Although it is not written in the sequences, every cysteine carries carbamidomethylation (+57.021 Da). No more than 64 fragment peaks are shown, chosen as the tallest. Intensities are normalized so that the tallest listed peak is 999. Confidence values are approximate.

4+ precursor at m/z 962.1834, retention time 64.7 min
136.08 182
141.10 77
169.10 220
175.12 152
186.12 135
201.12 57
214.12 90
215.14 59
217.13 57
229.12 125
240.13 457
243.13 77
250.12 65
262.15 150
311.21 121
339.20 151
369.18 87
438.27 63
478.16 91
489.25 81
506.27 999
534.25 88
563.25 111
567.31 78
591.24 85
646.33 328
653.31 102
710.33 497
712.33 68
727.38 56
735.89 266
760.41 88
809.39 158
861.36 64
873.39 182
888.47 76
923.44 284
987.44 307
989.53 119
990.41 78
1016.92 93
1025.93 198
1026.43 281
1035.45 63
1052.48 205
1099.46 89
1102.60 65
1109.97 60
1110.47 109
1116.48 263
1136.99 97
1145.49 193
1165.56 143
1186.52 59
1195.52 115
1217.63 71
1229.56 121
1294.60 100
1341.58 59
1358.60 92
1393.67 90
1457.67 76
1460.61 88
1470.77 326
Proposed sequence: GSDW[+31.9898]LGDQDAIHYMTEQAPAAVVELENYGM[+15.9949]PFSR, 85%
Modified residues: dioxidation on W4 and oxidation on M30
Formula: C167H245N43O58S2
Matched intensity: 77%
Bond coverage: 17 of 33
Protein match: Succinate dehydrogenase [ubiquinone] flavoprotein subunit, mitochondrial (SDHA, P31040)
Location: 129-162
Precursor neutral mass: 3844.704 Da
Explained peaks: imm Y at 136.08 | int AP-CO at 141.10 | int AP at 169.10 | y1 at 175.12 | int VE-CO at 201.12 | int EL-CO at 215.14 | int VE at 229.12 | int APA at 240.13 | int EL at 243.13 | y2 at 262.15 | int PAAV at 339.20 | int PAAVV at 438.27 | b4 at 478.16 | y4-NH3 at 489.25 | y4 at 506.27 | a5 at 563.25 | int PAAVVE at 567.31 | b5 at 591.24 | y6-CH4SO at 646.33 | y5 at 653.31 | y6 at 710.33 | y7-CH4SO at 809.39 | y7 at 873.39 | y8-CH4SO at 923.44 | y8 at 987.44 | b17(2+) at 990.41 | b18-H2O(2+) at 1016.92 | b18(2+) at 1025.93 | b18(2+) isotope at 1026.43 | y9-CH4SO at 1052.48 | y9-NH3 at 1099.46 | b20(2+) at 1109.97 | b20(2+) isotope at 1110.47 | y9 at 1116.48 | b21(2+) at 1145.49 | y10-CH4SO at 1165.56 | b22-NH3(2+) at 1186.52 | y10 at 1229.56 | y11-CH4SO at 1294.60 | y11-NH3 at 1341.58 | y11 at 1358.60 | y12-CH4SO at 1393.67 | y12 at 1457.67

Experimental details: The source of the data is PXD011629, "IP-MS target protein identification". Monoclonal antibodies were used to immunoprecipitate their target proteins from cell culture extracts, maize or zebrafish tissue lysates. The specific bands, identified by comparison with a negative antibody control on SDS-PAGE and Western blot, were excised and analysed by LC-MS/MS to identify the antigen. The sample: material: SDS-PAGE gel band of immunoprecipitate; treatment: immunoprecipitation with monoclonal antibody; extract: antibody pull-down, in-gel digest. Cleaved with trypsin. Frag. method: HCD.